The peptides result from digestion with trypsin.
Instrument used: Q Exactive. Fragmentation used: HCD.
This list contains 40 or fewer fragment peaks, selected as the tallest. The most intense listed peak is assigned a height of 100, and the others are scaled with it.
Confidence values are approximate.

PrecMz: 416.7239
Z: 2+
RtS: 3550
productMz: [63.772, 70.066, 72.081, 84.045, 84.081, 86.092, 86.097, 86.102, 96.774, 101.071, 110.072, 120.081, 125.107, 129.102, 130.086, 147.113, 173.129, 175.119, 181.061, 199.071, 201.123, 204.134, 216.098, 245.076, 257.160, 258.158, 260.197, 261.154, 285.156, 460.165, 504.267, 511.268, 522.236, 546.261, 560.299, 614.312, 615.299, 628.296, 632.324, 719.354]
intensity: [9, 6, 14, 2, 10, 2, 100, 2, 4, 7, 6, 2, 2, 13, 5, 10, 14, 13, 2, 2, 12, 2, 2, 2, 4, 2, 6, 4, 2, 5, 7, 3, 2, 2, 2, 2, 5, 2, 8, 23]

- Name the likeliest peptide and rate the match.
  {"LSQDEIK": "99%"}

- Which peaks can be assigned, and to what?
  E-H2O immonium (84.045), K-NH3 immonium (84.081), L/I immonium (86.097), Q immonium (101.071), y1-H2O (129.102), y1-NH3 (130.086), y1 (147.113), a2 (173.129), b2 (201.123), int SQ (216.098), int DE (245.076), y2 (260.197), int SQDE (460.165), y4 (504.267), y5-H2O (614.312), y5-NH3 (615.299), y5 (632.324), y6 (719.354)

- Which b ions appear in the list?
  b2.

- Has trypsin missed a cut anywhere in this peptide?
  None were missed.

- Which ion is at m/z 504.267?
  The peak at m/z 504.267 belongs to y4, i.e. the last 4 residues (DEIK), charge 1+.